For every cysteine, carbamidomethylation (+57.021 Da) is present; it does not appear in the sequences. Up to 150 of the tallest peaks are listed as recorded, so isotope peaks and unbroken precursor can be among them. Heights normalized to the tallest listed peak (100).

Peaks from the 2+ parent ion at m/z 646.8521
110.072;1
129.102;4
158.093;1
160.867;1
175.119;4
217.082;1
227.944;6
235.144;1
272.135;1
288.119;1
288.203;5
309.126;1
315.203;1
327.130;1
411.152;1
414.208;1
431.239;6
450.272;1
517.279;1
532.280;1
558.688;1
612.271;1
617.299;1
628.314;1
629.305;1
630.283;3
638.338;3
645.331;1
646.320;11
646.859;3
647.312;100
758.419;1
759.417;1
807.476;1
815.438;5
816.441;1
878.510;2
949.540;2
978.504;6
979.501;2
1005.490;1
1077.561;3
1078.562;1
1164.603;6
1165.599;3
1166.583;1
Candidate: KSVYGLQNDIR
Confidence in the match: 99%
Runners-up: nothing close
Molecular formula: C56H93N17O18; Calculated mass: 1291.6884 Da; Error: +0.9 ppm; Bonds covered: 8 of 10; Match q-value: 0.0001; Neutral mass: 1291.690 Da; Order taken from the database: L6-Q7, N8-D9
Peak labels: 175.12 y1, 288.20 y2, 517.28 y4, 758.42 y6, 815.44 y7, 978.50 y8, 1077.56 y9, 1164.60 y10, 315.20 b3, 1005.49 b9, 158.09 y1-17, 628.31 y5-17, 638.34 prec-17(2+), 759.42 y6 M+1, 816.44 y7 M+1, 979.50 y8 M+1, 1078.56 y9 M+1, 1165.60 y10 M+1

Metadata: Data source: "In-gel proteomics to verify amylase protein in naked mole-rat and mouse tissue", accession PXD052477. Species listed for the study: Mus musculus and Heterocephalus glaber. Recorded for this sample: extract: in-gel tryptic digest. Protease for the digest: trypsin. Spectra from Orbitrap Exploris 480, fragmentation method HCD.